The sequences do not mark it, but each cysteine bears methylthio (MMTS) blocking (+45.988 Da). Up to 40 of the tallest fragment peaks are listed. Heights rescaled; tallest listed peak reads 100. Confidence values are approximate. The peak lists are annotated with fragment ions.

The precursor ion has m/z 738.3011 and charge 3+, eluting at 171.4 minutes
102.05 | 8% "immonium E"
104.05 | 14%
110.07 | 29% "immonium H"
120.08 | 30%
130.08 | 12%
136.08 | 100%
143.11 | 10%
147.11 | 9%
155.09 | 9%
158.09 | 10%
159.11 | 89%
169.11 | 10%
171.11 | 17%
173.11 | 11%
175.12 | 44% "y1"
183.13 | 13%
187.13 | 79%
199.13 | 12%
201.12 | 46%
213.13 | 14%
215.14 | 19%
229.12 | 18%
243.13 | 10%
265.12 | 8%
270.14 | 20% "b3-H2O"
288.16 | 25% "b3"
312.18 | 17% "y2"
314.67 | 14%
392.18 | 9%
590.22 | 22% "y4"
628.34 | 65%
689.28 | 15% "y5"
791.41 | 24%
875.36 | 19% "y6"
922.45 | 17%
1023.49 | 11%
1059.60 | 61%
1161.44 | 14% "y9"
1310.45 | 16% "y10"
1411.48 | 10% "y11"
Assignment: SVTINADTTCGNDWVCEHR
Reliability: 0.99
Mods: only the fixed ones; Matched intensity: 24%; Bonds covered: 9 of 18; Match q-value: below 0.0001; Observed mass: 2211.881 Da; Residues the ladder does not order: S1-T3, I4-T8, G11-D13, C16-E17
Probable co-eluting peptide: DLYANTVLSGGTTMYPGIADR [z=3] - b2 at 229.12, b3 at 392.18, y6 at 628.34, y7 at 791.41, y9 at 1023.49

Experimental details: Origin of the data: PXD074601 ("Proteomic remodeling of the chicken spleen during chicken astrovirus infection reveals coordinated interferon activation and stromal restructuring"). Sample species: Gallus gallus. Digestion: trypsin. Note that the instrument was Q Exactive.